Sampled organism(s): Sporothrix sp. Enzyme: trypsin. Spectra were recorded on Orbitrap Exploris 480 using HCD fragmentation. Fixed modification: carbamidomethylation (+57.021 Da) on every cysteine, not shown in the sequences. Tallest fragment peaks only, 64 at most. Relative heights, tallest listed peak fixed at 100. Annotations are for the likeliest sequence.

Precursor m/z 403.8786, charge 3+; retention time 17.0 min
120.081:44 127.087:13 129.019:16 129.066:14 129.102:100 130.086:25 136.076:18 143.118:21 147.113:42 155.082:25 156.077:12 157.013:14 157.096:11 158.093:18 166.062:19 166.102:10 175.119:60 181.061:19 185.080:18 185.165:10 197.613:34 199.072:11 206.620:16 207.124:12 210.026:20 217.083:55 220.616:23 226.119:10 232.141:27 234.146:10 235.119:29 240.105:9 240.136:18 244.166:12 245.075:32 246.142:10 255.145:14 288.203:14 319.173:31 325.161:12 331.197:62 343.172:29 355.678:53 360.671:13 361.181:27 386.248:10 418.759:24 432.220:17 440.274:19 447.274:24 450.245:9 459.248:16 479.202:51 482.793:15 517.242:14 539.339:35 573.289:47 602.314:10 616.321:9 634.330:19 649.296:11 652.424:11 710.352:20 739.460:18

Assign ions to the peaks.
129.102 -> y1-H2O | 130.086 -> y1-NH3 | 147.113 -> y1 | 157.096 -> y3-H2O^2 | 166.102 -> y3^2 | 207.124 -> y4-NH3^2 | 220.616 -> b4^2 | 234.146 -> y2 | 325.161 -> b3-H2O | 331.197 -> y3 | 343.172 -> b3 | 602.314 -> y6

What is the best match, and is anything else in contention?
ERGPPADGVPSK (prob. 0.99)

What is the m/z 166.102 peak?
The ion observed at m/z 166.102 is y3^2. It represents the last 3 residues (PSK), charge 2+.

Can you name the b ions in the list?
b3 and b4.

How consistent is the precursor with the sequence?
The theoretical m/z is 403.8789, which gives an error of -0.8 ppm.

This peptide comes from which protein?
RRM domain-containing protein (SEUCBS140593_006842, A0ABP0C8I7, Sporothrix eucalyptigena), residues 219 to 230; number of other genes with the same peptide: 1.